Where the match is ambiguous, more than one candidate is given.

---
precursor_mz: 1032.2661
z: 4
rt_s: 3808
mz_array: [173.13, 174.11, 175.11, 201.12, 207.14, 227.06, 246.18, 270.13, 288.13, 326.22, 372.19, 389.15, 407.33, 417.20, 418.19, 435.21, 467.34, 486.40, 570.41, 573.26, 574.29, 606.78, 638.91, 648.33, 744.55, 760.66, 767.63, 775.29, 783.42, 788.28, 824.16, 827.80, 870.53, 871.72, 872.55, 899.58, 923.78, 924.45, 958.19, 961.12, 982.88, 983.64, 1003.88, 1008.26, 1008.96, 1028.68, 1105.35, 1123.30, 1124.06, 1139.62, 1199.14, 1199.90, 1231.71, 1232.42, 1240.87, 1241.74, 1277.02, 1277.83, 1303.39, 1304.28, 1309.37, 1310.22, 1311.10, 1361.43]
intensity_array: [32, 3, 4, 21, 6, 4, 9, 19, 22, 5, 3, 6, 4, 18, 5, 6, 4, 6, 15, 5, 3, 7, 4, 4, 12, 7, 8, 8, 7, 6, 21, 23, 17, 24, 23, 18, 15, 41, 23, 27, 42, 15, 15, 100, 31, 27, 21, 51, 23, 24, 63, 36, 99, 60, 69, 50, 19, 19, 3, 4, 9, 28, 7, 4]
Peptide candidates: {"SISFPEVPRS(ph)PKQIPSSPLQQPASPNHPGDSPLPTEAR": 0.85, "other": 0.15}
Elemental formula: C178H282N51O60P
Theoretical neutral mass: 4125.0321 Da
Precursor error: +0.8 ppm
Bond coverage: 17 of 37
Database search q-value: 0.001
Protein: Supervillin (Svil, Q8K4L3)
Protein positions: 218-255
Organism: Mus musculus
Fragment annotation: 175.11 -> y1, 246.18 -> y2, 573.26 -> y5, 783.42 -> y7, 870.53 -> y8, 1139.62 -> y11, 570.41 -> y11²⁺, 638.91 -> y12²⁺, 744.55 -> y14²⁺, 1105.35 -> y21²⁺, 1240.87 -> y24²⁺, 1361.43 -> y26²⁺, 982.88 -> y28³⁺, 1199.14 -> y33³⁺, 1309.37 -> y36³⁺, 201.12 -> b2, 288.13 -> b3, 435.21 -> b4, 767.63 -> b13²⁺, 824.16 -> b14²⁺, 270.13 -> b3-H2O, 417.20 -> b4-H2O, 775.29 -> b14-H3PO4²⁺, 173.13 -> a2, 827.80 -> y24³⁺ or b22³⁺, 1123.30 -> y31³⁺ or y32-H3PO4³⁺, 1231.71 -> y34³⁺ or y24-H2O²⁺, 1277.02 -> b23²⁺ or y36-H3PO4³⁺, 418.19 -> b4-H2O isotope

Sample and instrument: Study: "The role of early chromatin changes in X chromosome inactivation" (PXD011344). Biological source: Mus musculus. The sample: strain: TX1072 female embryonic stem cell line or derived clone; material: embryonic stem cell nuclear extract; extract: anti-FLAG immunoprecipitation, on-bead digest. The digest was prepared with trypsin. Instrument: Orbitrap Fusion (fragmentation by HCD). Fragment tolerance: 0.5 m/z.